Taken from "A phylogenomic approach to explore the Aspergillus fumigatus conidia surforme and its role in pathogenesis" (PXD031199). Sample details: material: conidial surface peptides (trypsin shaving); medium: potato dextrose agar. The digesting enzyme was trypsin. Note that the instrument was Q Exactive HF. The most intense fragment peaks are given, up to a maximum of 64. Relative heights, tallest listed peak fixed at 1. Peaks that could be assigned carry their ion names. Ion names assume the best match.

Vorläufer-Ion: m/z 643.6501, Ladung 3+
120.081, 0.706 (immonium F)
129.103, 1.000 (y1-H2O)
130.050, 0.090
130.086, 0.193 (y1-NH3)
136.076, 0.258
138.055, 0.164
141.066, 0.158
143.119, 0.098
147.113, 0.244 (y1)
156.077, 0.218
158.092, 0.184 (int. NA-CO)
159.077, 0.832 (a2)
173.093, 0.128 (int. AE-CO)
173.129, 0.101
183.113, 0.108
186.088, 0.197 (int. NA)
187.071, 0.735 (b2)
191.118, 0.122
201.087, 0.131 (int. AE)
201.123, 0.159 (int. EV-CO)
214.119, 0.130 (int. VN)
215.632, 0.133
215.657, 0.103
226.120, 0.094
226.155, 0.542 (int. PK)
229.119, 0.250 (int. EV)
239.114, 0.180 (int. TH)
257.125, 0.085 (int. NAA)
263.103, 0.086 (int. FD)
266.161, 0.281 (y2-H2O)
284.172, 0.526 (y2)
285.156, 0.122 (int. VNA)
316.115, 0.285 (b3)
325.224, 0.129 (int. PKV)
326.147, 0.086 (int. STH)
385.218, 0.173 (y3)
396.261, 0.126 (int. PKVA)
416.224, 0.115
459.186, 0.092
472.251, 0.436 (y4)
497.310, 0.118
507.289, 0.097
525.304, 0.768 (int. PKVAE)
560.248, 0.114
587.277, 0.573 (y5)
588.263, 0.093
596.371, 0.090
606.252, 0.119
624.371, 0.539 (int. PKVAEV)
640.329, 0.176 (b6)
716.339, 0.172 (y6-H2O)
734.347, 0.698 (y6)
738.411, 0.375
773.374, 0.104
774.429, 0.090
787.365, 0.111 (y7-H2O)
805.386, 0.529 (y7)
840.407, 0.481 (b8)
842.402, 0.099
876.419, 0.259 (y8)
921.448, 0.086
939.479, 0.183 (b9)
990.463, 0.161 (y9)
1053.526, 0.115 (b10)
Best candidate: DAEPKVAEVNAAFDSTHK - 99%
PTMs: none; Elemental formula: C83H129N23O30; Calculated mass: 1927.9276 Da; Intensity explained: 80%; Bonds covered: 13 of 17; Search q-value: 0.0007; Measured neutral mass: 1927.928 Da; Stretches of unproven order: D1-A2, P4-V6, A7-E8